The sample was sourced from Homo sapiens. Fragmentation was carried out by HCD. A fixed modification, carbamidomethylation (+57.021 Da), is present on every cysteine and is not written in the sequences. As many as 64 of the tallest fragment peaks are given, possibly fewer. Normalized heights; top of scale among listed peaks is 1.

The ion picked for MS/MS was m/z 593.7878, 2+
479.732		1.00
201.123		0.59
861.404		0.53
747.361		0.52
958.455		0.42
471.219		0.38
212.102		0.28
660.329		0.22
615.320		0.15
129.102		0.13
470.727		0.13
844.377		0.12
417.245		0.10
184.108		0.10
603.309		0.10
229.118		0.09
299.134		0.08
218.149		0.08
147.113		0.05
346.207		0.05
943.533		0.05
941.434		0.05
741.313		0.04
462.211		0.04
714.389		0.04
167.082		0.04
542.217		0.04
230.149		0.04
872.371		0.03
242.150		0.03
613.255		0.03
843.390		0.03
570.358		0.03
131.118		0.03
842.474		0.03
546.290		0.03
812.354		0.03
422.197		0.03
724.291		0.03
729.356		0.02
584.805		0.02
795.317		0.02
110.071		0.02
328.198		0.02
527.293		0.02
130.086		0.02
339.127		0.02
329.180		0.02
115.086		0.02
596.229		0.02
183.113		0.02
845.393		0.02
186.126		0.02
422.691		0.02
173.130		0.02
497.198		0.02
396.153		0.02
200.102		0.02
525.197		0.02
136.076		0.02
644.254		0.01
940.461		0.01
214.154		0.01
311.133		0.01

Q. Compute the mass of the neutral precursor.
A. From (m/z − 1.00728) × 2 we get 1185.561 Da.

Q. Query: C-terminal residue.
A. K, lysine.

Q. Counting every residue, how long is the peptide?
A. Residue count: 12.

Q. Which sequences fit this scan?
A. DLPNSGGEAQAK
Confidence: 0.99

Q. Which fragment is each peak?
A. y_1-H2O at 129.102; y_1-NH3 at 130.086; y_1 at 147.113; int. PN-CO at 184.108; int. AQ at 200.102; a_2 at 201.123; int. PN at 212.102; y_2 at 218.149; b_2 at 229.118; int. PNS at 299.134; y_3-H2O at 328.198; y_3-NH3 at 329.180; y_3 at 346.207; y_4 at 417.245; y_9-NH3^2 at 422.691; y_10-H2O^2 at 470.727; y_10-NH3^2 at 471.219; y_10^2 at 479.732; int. PNSGGE at 542.217; y_5 at 546.290; y_6 at 603.309; y_7 at 660.329; y_8-H2O at 729.356; y_8 at 747.361; y_9-H2O at 843.390; y_9-NH3 at 844.377; y_9 at 861.404; y_10-NH3 at 941.434; y_10 at 958.455

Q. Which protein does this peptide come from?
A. 3-hydroxyacyl-CoA dehydrogenase type-2 (HSD17B10, Q99714), residues 41 to 52.

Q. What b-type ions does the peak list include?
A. b2.

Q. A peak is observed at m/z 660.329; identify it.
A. mz=660.329; ion=y_7; description=the last 7 residues (GGEAQAK), charge 1+